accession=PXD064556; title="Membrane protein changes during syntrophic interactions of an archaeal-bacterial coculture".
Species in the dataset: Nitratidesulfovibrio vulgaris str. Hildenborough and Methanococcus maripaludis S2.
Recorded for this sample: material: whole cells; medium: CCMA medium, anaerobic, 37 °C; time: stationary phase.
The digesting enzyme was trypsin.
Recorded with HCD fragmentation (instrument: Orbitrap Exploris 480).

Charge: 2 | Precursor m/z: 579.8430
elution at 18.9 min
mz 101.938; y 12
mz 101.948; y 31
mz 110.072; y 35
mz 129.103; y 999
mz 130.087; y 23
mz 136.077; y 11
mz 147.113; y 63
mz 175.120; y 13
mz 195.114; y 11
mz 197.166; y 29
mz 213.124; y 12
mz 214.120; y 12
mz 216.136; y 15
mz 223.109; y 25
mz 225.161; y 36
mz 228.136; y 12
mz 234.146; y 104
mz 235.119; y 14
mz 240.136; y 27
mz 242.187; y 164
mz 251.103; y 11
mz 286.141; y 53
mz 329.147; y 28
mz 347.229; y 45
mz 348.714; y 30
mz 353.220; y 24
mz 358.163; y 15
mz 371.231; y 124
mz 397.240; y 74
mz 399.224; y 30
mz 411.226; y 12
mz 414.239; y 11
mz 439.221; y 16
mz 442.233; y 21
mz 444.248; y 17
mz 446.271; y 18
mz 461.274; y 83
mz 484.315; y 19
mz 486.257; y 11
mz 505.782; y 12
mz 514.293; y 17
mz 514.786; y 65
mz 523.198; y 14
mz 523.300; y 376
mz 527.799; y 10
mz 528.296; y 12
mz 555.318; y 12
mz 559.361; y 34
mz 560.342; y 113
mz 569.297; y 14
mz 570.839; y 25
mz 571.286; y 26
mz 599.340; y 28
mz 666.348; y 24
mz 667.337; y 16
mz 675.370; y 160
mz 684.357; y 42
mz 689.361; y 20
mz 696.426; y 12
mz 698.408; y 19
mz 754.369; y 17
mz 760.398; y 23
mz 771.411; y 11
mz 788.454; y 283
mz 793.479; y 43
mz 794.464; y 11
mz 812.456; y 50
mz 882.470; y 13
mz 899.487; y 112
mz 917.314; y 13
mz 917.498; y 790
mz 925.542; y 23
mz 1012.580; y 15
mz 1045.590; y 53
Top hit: LKELDVNLSK (confident)
Elemental formula: C51H91N13O17; Share of listed intensity explained: 82%; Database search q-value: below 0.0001; From protein: Phosphoenolpyruvate synthase (DVU_1833, Q72B07); Species: Nitratidesulfovibrio vulgaris
Fragment ions: 129.103 is y1-H2O, 917.498 is y8, 523.300 is y9 2+, 788.454 is y7, 242.187 is b2, 675.370 is y6, 371.231 is b3, 560.342 is y5, 899.487 is y8-H2O, 234.146 is y2, 461.274 is y4, 514.786 is y9-NH3 2+, 147.113 is y1, 1045.590 is y9, 812.456 is b7, 347.229 is y3, 225.161 is b2-NH3, 329.147 is internal DVN, 599.340 is b5, 570.839 is p-H2O 2+, 353.220 is b3-H2O, 130.087 is y1-NH3, 925.542 is b8, 442.233 is internal LDVN, 484.315 is b4, 698.408 is b6, 444.248 is y4-NH3, 514.293 is y9-H2O 2+, 216.136 is y2-H2O, 1012.580 is b9, 358.163 is internal ELD, 228.136 is internal NL, 214.120 is internal VN, 414.239 is internal VNLS, 486.257 is internal KELD